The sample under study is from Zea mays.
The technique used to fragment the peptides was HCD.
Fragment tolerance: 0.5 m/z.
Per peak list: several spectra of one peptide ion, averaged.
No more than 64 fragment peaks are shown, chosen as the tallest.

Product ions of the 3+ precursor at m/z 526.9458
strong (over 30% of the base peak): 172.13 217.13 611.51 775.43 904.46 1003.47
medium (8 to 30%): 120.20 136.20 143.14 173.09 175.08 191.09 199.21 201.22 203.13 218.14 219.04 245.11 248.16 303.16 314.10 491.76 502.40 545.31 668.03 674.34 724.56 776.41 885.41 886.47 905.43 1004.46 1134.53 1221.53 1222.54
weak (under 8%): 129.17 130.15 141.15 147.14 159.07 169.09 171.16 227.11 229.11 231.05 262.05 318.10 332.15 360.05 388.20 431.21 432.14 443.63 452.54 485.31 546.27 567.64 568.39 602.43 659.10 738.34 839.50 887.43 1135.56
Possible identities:
1) MLISMVETELEKR | 0.99
Elemental formula: C67H119N17O22S2; Calculated mass: 1577.8157 Da; Intensity explained: 57%; Bond coverage: 12 of 12
Fragment assignments:
175.08 → y1
217.13 → a2
227.11 → b2-H2O
245.11 → b2
303.16 → y2
388.20 → y6 2+
432.14 → y3
502.40 → y8 2+
545.31 → y4
546.27 → y4 M+1
567.64 → y9 2+
602.43 → y10-H2O 2+
611.51 → y10 2+
668.03 → y11 2+
674.34 → y5
724.56 → y12 2+
775.43 → y6
776.41 → y6 M+1
904.46 → y7
1003.47 → y8
1004.46 → y8 M+1
1134.53 → y9
1135.56 → y9 M+1
1221.53 → y10
1222.54 → y10 M+1